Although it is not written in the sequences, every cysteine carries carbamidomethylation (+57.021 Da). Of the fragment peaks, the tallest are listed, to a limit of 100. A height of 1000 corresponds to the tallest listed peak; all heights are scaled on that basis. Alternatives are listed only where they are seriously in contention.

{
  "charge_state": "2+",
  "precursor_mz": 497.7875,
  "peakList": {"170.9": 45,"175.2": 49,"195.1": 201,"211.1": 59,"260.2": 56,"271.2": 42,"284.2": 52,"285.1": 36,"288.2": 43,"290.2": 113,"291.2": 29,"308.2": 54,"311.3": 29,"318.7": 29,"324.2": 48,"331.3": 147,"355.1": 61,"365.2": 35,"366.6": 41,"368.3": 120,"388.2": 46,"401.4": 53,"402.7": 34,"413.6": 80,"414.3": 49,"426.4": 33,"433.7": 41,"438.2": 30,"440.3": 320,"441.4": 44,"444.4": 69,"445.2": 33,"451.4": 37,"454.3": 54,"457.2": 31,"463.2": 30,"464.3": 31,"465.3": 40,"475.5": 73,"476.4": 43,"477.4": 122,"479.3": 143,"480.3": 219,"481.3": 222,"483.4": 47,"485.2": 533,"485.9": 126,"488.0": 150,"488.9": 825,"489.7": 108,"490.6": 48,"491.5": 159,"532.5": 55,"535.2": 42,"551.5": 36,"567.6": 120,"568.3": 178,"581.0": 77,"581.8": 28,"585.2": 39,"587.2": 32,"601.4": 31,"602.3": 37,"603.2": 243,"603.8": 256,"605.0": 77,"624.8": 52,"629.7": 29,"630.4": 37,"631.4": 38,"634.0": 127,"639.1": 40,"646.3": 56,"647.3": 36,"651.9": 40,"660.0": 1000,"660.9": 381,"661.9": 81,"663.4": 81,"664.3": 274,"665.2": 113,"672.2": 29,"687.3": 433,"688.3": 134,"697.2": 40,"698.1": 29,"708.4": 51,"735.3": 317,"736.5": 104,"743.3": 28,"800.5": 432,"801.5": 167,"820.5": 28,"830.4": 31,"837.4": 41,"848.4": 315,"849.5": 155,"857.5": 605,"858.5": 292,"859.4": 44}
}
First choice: HGLGGLEAIK
Estimated confidence: secure
Mods: none | Elemental formula: C44H75N13O13 | Monoisotopic mass: 993.5607 Da | Precursor mass error: -0.3 ppm | Bond coverage: 8 of 9 | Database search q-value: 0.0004 | Taxon: Ceratopteris richardii | Neutral mass: 993.560 Da | Residues whose order the peaks leave open: G5-L6
Assigned peaks: y2 260.2, y3 331.3, y6 630.4, y7 687.3, y8 800.5, y9 857.5, b2 195.1, b3 308.2, b4 365.2, b6 535.2, b7 664.3, b8 735.3, b8(2+) 368.3, b9 848.4, b3-H2O 290.2, b7-H2O 646.3, b9-H2O 830.4, precursor-H2O(2+) 488.9, b7 M+1 665.2, y7 M+1 688.3, b8 M+1 736.5, y8 M+1 801.5, b9 M+1 849.5, y9 M+1 858.5

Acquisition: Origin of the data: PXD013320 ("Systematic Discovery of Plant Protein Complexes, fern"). Species: Ceratopteris richardii. Digestion protease: trypsin. The data come from Orbitrap Fusion. Fragment m/z values are accurate only to about 0.5.